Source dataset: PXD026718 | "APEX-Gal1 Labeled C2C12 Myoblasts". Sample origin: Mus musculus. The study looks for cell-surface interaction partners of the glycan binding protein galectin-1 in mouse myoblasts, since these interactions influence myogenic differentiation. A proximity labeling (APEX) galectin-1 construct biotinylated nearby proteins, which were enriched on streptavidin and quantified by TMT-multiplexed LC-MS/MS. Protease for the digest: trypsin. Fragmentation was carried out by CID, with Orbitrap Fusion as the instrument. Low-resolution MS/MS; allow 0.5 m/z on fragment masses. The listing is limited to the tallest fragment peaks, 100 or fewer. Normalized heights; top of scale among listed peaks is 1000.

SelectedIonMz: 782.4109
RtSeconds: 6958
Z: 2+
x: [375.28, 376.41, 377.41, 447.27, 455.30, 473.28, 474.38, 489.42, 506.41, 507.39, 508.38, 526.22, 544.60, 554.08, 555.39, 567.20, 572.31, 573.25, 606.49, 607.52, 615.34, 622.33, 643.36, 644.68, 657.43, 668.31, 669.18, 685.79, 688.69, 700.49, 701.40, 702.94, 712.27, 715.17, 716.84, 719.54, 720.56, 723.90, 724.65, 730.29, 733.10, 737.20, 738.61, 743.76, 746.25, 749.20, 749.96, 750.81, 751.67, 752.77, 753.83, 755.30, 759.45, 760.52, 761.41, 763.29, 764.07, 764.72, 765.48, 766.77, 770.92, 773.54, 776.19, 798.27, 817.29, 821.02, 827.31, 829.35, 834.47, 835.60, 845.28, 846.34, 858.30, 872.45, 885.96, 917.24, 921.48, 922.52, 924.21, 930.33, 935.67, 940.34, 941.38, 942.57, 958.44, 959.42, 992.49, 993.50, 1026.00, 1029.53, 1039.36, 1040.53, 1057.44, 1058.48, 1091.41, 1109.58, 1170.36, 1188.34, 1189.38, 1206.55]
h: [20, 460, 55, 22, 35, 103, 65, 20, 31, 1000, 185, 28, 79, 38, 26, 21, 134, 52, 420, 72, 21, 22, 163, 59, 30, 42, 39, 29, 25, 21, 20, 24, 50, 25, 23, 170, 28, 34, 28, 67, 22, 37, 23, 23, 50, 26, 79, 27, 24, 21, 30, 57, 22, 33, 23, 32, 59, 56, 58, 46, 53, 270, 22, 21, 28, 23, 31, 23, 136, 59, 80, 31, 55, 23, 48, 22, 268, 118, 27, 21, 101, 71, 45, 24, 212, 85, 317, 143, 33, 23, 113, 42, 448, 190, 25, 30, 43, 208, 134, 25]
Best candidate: VEEDVASDLVMK[TMT6plex]
Reliability: confident, 99%
Could also be: nothing close
Elemental formula: C64[13C]4H115N14[15N]O24S; Precursor mass error: +0.5 ppm; Explained intensity: 71%; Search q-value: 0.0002; Measured neutral mass: 1562.807 Da
Fragment matches: 376.41 is y1; 377.41 is y1+i; 473.28 is b4; 507.39 is y2; 508.38 is y2+i; 572.31 is b5; 573.25 is b5+i; 606.49 is y3; 607.52 is y3+i; 643.36 is b6; 712.27 is b7-H2O; 719.54 is y4; 720.56 is y4+i; 730.29 is b7; 773.54 is precursor-H2O^2; 827.31 is b8-H2O; 834.47 is y5; 835.60 is y5+i; 845.28 is b8; 846.34 is b8+i; 921.48 is y6; 922.52 is y6+i; 958.44 is b9; 959.42 is b9+i; 992.49 is y7; 993.50 is y7+i; 1039.36 is b10-H2O; 1040.53 is b10-H2O+i; 1057.44 is b10; 1058.48 is b10+i; 1188.34 is b11; 1189.38 is b11+i